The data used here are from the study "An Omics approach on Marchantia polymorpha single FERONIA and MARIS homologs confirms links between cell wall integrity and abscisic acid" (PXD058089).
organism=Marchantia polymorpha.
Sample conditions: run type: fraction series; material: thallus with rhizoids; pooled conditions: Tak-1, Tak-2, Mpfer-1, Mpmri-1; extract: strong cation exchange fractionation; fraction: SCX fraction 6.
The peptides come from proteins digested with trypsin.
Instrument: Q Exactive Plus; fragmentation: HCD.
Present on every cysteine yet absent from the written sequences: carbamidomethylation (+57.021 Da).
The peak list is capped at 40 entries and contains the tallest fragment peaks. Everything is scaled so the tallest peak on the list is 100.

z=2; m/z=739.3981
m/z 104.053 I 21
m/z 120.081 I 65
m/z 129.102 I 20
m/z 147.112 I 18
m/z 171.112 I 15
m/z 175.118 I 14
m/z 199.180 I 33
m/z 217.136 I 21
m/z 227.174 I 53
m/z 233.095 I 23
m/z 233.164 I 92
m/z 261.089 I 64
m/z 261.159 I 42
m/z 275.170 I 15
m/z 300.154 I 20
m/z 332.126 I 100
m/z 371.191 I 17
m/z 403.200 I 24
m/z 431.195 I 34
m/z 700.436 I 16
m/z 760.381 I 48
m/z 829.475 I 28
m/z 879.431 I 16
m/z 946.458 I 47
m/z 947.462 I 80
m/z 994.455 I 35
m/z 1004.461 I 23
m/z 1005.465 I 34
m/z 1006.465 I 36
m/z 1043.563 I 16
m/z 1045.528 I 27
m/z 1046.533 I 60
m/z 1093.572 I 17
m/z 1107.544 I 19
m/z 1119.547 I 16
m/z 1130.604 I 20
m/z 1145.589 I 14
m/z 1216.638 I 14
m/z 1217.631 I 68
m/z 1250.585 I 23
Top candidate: LFSSDVEVQLAAAK, probable
PTMs: none
Matched intensity: 29%
Order taken from the database: L1-F2, D5-V6, V8-A13
Identified fragments:
147.112	y1
700.436	y7
829.475	y8
1043.563	y10
1130.604	y11
1217.631	y12
261.159	b2
129.102	y1-H2O
233.164	a2
120.081	immonium F
Probably mixed in: MEAVVWGGEELGAK (2+), giving b2 261.089, y3 275.170, b3 332.126, b4 431.195, y8 760.381, y9 946.458, y10 1045.528